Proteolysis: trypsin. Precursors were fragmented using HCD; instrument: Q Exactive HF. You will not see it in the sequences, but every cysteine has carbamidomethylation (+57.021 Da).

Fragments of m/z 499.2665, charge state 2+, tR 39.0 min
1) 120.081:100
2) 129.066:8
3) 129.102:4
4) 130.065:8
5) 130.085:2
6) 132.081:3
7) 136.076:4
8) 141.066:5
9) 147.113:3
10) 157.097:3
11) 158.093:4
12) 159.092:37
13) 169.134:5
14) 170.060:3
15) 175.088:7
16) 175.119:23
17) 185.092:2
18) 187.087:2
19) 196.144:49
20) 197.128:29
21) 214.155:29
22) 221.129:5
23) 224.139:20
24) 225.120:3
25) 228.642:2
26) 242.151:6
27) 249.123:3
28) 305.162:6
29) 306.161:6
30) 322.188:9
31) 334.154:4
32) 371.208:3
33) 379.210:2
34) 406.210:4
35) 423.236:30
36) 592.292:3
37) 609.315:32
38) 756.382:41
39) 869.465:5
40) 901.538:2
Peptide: QLFWTFR [almost certain]
Modifications: none | Calculated mass: 996.5181 Da | Intensity explained: 72% | Backbone bonds with an ion: 6 of 6
Fragment matches:
1) 120.081:100 [F immonium]
2) 129.066:8 [n/a]
3) 129.102:4 [n/a]
4) 130.065:8 [n/a]
5) 130.085:2 [n/a]
6) 132.081:3 [n/a]
7) 136.076:4 [n/a]
8) 141.066:5 [n/a]
9) 147.113:3 [n/a]
10) 157.097:3 [n/a]
11) 158.093:4 [y1-NH3]
12) 159.092:37 [W immonium]
13) 169.134:5 [n/a]
14) 170.060:3 [n/a]
15) 175.088:7 [n/a]
16) 175.119:23 [y1]
17) 185.092:2 [n/a]
18) 187.087:2 [n/a]
19) 196.144:49 [n/a]
20) 197.128:29 [n/a]
21) 214.155:29 [a2]
22) 221.129:5 [internal-TF-CO]
23) 224.139:20 [b2-H2O]
24) 225.120:3 [b2-NH3]
25) 228.642:2 [n/a]
26) 242.151:6 [b2]
27) 249.123:3 [internal-TF]
28) 305.162:6 [y4 2+]
29) 306.161:6 [internal-FW-CO]
30) 322.188:9 [y2]
31) 334.154:4 [internal-FW]
32) 371.208:3 [b3-H2O]
33) 379.210:2 [n/a]
34) 406.210:4 [y3-NH3]
35) 423.236:30 [y3]
36) 592.292:3 [y4-NH3]
37) 609.315:32 [y4]
38) 756.382:41 [y5]
39) 869.465:5 [y6]
40) 901.538:2 [n/a]